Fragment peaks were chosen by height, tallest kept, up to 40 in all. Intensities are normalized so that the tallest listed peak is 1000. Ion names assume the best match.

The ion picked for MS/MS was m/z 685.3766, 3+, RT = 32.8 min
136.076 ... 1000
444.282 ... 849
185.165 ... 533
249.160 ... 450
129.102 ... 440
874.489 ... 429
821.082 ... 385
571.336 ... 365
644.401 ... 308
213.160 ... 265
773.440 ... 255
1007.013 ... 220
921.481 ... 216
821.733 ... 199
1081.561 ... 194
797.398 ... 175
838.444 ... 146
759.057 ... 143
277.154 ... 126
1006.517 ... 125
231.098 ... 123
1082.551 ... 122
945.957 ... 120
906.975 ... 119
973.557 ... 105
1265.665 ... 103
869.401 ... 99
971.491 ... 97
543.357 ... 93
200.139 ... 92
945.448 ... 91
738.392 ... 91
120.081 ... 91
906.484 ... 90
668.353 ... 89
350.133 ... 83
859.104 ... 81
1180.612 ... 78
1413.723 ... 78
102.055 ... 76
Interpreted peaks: 444.282 -> y4 | 644.401 -> y6 +TV | 773.440 -> y7 +E | 874.489 -> y8 +T | 973.557 -> y9 +V | 1265.665 -> y11 +YE | 921.481 -> y16++ | 213.160 -> b2 +VL | 1081.561 -> b9 | 129.102 -> y1-H2O | 185.165 -> a2 | 200.139 -> int(AK) | 231.098 -> int(TE) | 102.055 -> imm E | 120.081 -> imm F | 136.076 -> imm Y
Likeliest peptide: VLTEAKFYEVTETVPSLK, probability 90%
PTMs: none
Elemental formula: C95H152N20O30
Matched intensity: 58%
Protein match: Aminoglycoside phosphotransferase (Celly_1374, F0RHT7)
Neutral mass: 2053.108 Da
Order not shown by the fragments: V1-L2, T3-F7, Y8-E9, T13-V14, P15-K18

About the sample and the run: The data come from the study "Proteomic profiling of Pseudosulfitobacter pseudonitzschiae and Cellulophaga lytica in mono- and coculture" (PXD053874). Species listed for the study: Cellulophaga lytica and Pseudosulfitobacter pseudonitzschiae. Conditions of this sample: material: cells from agar colonies; medium: RMAR agar (1.2% agar). Protein cleavage by trypsin. MS instrument: Orbitrap Exploris 480 | fragmentation: HCD.